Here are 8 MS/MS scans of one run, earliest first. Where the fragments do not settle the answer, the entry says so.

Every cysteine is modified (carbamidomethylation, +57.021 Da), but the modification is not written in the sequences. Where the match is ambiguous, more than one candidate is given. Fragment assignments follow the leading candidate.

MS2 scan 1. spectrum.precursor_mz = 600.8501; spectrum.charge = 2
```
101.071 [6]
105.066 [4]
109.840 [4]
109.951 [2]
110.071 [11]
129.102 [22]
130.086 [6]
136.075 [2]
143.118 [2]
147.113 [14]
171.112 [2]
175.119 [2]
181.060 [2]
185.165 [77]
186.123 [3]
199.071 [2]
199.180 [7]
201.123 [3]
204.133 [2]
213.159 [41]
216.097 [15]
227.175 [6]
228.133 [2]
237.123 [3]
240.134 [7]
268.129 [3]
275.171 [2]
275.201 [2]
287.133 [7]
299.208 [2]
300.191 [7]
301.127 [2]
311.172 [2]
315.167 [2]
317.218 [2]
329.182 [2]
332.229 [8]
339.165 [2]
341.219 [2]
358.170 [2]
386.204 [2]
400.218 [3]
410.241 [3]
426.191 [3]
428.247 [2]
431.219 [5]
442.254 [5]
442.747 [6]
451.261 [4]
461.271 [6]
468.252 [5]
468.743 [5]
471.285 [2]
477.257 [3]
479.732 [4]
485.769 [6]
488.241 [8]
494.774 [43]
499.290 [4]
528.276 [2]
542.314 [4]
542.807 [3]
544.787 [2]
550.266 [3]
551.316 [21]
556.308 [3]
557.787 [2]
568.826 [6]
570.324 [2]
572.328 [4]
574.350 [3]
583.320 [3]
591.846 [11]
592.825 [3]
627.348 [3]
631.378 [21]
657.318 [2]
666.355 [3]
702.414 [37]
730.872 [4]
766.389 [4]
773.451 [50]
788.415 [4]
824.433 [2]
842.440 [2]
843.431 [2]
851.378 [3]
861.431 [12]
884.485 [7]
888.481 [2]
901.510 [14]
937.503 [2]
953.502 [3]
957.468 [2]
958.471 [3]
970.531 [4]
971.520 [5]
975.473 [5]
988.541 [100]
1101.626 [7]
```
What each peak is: nothing assigned
Candidate: no confident match

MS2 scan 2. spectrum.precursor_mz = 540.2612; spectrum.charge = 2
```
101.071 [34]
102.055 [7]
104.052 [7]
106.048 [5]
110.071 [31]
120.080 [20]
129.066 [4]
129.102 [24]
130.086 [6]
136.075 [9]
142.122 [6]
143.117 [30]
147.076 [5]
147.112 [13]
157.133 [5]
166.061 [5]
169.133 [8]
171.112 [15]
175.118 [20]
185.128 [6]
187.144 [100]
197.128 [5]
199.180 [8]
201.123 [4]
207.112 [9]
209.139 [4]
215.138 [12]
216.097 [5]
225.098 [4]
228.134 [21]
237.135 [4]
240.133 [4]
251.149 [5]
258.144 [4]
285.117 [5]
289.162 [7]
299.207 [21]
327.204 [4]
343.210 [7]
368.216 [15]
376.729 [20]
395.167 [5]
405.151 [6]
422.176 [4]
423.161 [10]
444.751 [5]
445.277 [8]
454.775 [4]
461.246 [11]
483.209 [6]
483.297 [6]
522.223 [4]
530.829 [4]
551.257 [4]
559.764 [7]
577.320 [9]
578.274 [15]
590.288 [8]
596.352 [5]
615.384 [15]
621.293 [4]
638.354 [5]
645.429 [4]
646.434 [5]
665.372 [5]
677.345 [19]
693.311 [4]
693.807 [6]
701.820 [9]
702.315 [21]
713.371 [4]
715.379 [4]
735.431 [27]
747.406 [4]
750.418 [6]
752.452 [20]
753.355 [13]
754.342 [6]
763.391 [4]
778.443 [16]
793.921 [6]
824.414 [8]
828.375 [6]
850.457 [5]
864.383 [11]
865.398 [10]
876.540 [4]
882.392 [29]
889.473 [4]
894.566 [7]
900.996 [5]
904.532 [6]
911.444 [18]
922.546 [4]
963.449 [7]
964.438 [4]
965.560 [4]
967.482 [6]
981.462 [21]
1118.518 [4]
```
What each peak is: nothing assigned
Candidate: not identified

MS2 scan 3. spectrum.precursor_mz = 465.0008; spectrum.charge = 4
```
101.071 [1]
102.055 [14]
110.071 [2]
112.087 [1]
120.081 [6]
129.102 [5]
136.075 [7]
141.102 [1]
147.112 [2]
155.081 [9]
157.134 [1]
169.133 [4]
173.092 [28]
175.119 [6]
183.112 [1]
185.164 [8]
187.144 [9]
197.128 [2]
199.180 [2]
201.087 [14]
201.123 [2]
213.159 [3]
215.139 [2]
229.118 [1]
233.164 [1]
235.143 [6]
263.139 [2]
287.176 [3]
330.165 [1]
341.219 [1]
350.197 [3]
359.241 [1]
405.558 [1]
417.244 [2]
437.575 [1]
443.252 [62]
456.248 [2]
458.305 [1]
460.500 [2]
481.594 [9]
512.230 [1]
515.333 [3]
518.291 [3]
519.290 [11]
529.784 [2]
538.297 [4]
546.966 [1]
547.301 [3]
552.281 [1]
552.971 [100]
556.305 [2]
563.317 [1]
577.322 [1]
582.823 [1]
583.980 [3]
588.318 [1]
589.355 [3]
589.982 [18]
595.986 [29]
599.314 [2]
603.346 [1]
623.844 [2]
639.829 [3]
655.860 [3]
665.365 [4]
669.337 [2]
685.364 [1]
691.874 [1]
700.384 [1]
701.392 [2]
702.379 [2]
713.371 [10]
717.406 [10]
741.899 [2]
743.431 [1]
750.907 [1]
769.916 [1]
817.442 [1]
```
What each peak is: y1 at 175.12; y3 at 417.24; y4^2 at 287.18; y8^2 at 529.78; y9^3 at 405.56; y10^3 at 443.25; y11^3 at 481.59; y12^3 at 519.29; y13^3 at 552.97; y14^3 at 595.99; b2 at 201.09; y5-NH3 at 685.36; y9-NH3^2 at 599.31; y10-NH3^2 at 655.86; y11-NH3^2 at 713.37; y12-NH3^2 at 769.92; b5-H2O at 512.23; a2 at 173.09; precursor-H2O^4 at 460.50; internal-TI-CO at 187.14; internal-TI-H2O at 197.13; internal-ID-CO at 201.12; internal-TI at 215.14; internal-ID at 229.12; internal-TID at 330.17; immonium E at 102.06; immonium R-NH3 at 112.09
Candidate: AETIDIRELNERIER (0.95)
Precursor error: -0.6 ppm
Backbone bonds with an ion: 10 of 14

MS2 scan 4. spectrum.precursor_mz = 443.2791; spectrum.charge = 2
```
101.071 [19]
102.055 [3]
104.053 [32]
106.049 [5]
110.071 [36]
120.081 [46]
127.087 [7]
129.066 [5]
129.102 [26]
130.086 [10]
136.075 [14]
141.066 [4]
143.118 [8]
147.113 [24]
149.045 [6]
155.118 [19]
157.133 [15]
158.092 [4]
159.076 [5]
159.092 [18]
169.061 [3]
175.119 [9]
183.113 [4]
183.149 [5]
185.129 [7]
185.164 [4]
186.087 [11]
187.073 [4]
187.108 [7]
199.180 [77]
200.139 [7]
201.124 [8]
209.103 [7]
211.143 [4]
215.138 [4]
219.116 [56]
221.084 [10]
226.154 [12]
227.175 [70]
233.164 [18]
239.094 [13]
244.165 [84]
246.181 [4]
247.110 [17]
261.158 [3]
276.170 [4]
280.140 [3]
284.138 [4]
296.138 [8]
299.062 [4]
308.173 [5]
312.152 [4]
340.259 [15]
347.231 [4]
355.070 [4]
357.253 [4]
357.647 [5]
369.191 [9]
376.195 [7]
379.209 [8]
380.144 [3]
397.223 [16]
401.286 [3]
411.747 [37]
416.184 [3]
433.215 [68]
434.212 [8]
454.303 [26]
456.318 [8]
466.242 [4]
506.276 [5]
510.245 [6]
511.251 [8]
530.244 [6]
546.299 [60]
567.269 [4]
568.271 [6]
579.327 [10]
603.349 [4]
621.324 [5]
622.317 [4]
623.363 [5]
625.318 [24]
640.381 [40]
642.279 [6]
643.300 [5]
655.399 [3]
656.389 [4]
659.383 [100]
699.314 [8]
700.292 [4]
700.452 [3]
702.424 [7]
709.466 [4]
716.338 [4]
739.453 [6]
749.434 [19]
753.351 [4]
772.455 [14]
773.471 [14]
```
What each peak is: y1 at 175.12; y4 at 376.20; y5 at 433.22; y6 at 546.30; y7 at 659.38; b2 at 227.18; b3 at 340.26; y1-NH3 at 158.09; y5-NH3 at 416.18; a2 at 199.18
Candidate: ILLLGSGGR (0.90)
Precursor error: -0.8 ppm
Backbone bonds with an ion: 5 of 8
Probably co-isolated: M[Oxidation]VWPIPK, charge 2, m/z 443.75; its peaks: y1 at 147.11; y2 at 244.17; b2 at 247.11; y4 at 454.30; b4 at 530.24; y5 at 640.38; y6 at 739.45

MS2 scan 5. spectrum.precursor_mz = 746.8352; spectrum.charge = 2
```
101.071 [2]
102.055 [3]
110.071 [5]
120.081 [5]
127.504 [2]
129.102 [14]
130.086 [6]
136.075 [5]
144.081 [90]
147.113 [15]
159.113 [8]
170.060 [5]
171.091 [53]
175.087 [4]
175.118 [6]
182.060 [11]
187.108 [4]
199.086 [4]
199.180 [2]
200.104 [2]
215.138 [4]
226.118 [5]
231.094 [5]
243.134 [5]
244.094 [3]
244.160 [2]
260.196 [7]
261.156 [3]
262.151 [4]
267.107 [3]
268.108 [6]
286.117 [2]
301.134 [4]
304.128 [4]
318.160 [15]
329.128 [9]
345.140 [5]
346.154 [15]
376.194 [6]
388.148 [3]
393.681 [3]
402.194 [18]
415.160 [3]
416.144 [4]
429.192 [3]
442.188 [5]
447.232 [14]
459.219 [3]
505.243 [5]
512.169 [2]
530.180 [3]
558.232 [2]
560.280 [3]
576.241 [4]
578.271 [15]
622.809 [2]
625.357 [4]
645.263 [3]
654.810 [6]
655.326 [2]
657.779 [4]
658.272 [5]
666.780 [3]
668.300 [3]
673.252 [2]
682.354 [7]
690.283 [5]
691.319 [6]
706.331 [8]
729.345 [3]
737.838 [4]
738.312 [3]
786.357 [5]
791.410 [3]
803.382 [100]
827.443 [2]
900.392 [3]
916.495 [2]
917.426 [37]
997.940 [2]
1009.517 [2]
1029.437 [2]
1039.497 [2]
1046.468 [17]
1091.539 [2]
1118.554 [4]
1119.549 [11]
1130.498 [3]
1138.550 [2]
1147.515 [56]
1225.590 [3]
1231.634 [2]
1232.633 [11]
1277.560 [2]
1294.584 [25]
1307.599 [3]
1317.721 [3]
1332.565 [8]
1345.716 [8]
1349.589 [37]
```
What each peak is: nothing assigned
Candidate: unidentified

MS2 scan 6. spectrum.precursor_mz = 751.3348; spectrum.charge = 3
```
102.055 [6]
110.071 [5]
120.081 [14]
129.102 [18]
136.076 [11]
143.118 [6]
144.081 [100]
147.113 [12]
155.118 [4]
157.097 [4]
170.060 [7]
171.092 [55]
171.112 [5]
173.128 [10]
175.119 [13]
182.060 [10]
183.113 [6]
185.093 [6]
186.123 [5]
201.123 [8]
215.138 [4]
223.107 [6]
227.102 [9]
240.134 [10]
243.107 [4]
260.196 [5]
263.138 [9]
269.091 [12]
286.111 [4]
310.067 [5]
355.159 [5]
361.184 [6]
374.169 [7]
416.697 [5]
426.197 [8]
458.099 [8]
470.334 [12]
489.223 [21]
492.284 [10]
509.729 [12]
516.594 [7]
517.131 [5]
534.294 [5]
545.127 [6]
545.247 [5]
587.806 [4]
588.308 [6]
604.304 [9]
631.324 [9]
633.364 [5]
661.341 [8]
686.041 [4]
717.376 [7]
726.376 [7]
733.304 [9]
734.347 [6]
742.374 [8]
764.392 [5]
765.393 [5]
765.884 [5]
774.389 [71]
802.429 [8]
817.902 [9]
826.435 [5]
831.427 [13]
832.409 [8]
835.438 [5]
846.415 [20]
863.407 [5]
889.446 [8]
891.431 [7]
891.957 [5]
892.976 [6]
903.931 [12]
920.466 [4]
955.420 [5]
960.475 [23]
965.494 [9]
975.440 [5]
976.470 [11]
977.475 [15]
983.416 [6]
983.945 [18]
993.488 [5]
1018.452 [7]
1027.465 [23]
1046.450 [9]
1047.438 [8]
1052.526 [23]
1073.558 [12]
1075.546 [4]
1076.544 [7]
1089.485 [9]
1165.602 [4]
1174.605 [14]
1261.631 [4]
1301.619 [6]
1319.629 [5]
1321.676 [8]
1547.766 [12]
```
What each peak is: nothing assigned
Candidate: not identified

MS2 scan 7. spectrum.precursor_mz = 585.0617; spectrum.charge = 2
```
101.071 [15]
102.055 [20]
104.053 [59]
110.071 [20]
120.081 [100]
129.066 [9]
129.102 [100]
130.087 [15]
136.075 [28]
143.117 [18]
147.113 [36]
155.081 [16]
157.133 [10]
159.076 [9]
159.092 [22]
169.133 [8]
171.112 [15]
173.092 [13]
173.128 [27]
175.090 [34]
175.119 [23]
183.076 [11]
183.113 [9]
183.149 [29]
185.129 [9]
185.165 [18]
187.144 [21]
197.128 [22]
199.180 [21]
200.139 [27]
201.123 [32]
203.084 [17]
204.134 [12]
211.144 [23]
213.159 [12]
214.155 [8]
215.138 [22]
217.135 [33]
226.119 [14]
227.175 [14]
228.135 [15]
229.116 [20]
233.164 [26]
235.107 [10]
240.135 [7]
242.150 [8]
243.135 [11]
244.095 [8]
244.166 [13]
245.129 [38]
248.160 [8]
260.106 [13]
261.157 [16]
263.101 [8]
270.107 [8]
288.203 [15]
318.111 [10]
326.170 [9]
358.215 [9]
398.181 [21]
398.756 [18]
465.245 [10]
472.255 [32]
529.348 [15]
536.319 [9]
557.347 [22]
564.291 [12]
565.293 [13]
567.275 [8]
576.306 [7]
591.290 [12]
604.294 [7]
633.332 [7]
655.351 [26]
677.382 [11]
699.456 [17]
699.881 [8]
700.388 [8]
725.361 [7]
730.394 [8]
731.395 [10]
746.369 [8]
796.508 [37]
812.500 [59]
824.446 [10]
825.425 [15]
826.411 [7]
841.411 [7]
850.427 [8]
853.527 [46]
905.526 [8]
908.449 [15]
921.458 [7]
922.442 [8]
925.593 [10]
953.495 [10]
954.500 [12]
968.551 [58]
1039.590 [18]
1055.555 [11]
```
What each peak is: nothing assigned
Candidate: not identified
Some peaks fit a peptide that may have been co-isolated: MADGPLGGLLAR, charge 2, m/z 585.82; its peaks: y1 at 175.12; b2 at 203.08; b3 at 318.11; y5 at 529.35; y7 at 699.46; y8 at 796.51; y9 at 853.53; y10 at 968.55; y11 at 1039.59

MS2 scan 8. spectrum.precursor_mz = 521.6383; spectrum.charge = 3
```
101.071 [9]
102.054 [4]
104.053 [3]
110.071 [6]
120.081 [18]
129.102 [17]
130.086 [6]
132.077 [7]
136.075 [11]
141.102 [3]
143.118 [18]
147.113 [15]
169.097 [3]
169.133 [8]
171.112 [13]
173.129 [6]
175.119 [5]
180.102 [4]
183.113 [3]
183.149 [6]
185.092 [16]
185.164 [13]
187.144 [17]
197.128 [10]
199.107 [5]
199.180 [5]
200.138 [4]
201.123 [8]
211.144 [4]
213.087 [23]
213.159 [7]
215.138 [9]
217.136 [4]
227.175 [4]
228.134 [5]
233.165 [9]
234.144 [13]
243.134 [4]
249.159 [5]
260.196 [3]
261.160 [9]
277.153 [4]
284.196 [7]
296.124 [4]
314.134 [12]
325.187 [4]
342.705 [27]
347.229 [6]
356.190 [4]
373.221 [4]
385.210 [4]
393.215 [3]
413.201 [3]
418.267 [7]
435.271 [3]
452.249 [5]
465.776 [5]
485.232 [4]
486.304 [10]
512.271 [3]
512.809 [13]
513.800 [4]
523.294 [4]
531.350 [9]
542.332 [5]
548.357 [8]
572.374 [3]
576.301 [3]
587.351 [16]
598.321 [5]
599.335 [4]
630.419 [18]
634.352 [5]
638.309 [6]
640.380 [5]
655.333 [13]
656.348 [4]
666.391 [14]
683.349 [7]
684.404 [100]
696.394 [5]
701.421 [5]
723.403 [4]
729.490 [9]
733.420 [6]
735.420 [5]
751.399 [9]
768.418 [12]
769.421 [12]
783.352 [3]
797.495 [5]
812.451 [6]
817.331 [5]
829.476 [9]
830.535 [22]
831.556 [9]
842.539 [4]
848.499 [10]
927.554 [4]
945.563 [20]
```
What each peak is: y1 at 147.11; y4 at 452.25; y10^2 at 512.27; b2 at 201.12; y1-H2O at 129.10; y1-NH3 at 130.09; y2-H2O at 200.14; b2-H2O at 183.11; a2 at 173.13; immonium F at 120.08
Candidate: SIILLACVLGAFSAK (0.55)
Probably co-isolated: GLLEQNLLPTITPR, charge 3, m/z 522.31; its peaks: b2 at 171.11; y1 at 175.12; b3 at 284.20; y3 at 373.22; y4 at 486.30; y5 at 587.35; y6 at 684.40; b7 at 768.42

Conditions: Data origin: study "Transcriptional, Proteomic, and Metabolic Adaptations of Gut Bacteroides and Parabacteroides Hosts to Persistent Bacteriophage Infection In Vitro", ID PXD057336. Proteins were proteolysed with trypsin. Tandem mass spectra were obtained on Orbitrap Exploris 480 by means of HCD fragmentation.